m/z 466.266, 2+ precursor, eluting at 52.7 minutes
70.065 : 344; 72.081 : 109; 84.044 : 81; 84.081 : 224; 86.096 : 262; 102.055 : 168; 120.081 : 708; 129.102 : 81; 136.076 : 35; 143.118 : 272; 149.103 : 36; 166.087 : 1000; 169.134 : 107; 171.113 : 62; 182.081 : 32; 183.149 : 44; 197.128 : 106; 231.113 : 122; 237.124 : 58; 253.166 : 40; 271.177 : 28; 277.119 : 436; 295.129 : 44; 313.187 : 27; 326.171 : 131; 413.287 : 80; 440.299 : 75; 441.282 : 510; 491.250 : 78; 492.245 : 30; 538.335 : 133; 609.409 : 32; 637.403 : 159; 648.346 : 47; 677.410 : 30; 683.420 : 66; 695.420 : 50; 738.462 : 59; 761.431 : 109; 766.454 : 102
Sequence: KAAAVPVEF
Conf.: 0.99
Modified residues: none
Elemental formula: C44H70N10O12
Theoretical neutral mass: 930.5175 Da
Explained intensity: 74%
Bond coverage: 5 of 8
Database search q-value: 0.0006
Protein's organism: Homo sapiens
Observed mass: 930.517 Da
Fragment annotation: 166.087 = y1, 295.129 = y2, 491.250 = y4, 271.177 = b3, 441.282 = b5, 538.335 = b6, 637.403 = b7, 277.119 = y2-H2O, 253.166 = b3-H2O, 413.287 = a5, 609.409 = a7, 169.134 = internal VP-CO, 197.128 = internal VP, 313.187 = internal AAAV, 326.171 = internal PVE, 70.065 = immonium P, 72.081 = immonium V, 84.044 = immonium E-H2O, 84.081 = immonium K-NH3, 102.055 = immonium E, 120.081 = immonium F
Probable second peptide in the scan: GIIRPGTAF, 2+, precursor 466.27. Ions: 171.113 = b2, 237.124 = y2, 440.299 = b4, 492.245 = y5, 648.346 = y6, 695.420 = b7, 761.431 = y7, 766.454 = b8

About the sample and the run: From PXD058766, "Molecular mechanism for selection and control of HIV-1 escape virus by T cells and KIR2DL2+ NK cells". Organisms in this study: Homo sapiens and Human immunodeficiency virus 1. The sample: strain: CD4.221-C*12:02; material: B lymphoblastoid cells; treatment: HIV-1 NL4-3 PolV472A infection; genotype: virus Pol V472A mutant; time: 3 days post infection; extract: HLA class I peptides (W6/32 immunoprecipitation); fraction: even fraction pool. Digestion protocol: none (no protease). MS/MS acquired on Q Exactive HF.